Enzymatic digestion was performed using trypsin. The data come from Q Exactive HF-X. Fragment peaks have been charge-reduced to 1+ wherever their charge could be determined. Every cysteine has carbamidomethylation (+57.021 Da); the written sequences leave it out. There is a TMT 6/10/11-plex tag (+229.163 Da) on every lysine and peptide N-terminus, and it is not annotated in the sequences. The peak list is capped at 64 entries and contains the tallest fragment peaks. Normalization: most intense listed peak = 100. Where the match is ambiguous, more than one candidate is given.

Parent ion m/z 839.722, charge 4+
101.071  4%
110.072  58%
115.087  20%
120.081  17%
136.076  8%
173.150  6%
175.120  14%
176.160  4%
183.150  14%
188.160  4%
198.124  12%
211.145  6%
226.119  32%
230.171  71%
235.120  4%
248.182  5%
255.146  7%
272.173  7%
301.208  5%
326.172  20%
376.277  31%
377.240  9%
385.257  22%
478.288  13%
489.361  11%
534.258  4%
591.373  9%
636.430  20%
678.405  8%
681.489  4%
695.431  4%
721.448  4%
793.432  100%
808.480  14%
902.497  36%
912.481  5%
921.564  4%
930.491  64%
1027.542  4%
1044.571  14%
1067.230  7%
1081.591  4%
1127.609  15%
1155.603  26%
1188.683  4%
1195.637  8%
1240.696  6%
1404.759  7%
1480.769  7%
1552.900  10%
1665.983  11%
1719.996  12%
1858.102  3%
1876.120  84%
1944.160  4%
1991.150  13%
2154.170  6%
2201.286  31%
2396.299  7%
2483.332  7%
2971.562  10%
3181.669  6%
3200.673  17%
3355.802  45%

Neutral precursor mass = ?
3354.859 Da, where the mass equals 4 times (m/z − 1.00728).

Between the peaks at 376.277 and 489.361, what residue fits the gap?
The gap equals 113.084 and corresponds to leucine or isoleucine (L/I), which has a residue mass of 113.084.

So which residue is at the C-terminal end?
Lysine [K].

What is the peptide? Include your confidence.
FTISDHPQPIDPLLKNCIGDFLK
Confidence: high, 99%

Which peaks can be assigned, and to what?
ion	m/z
y1	376.28
y2	489.36
y3	636.43
y5	808.48
y6	921.56
y7	1081.59
y8	1195.64
y9	1552.90
y10	1665.98
y12	1876.12
y13	1991.15
y15	2201.29
b1	377.24
b2	478.29
b3	591.37
b4	678.41
b5	793.43
b6	930.49
b7	1027.54
b8	1155.60
b11	1480.77
b14++	902.50
y12-H2O	1858.10
b6-H2O	912.48
a8	1127.61
internal-PI-CO	183.15
internal-PQ-CO	198.12
internal-PI	211.15
internal-PQ	226.12
internal-HP	235.12
internal-PID	326.17
internal-PLLK	681.49
Imm-Q	101.07
Imm-H	110.07
Imm-F	120.08
whole tag	230.17

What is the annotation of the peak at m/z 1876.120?
mz=1876.120; ion=y12; description=the last 12 residues (PLLKNCIGDFLK), charge 1+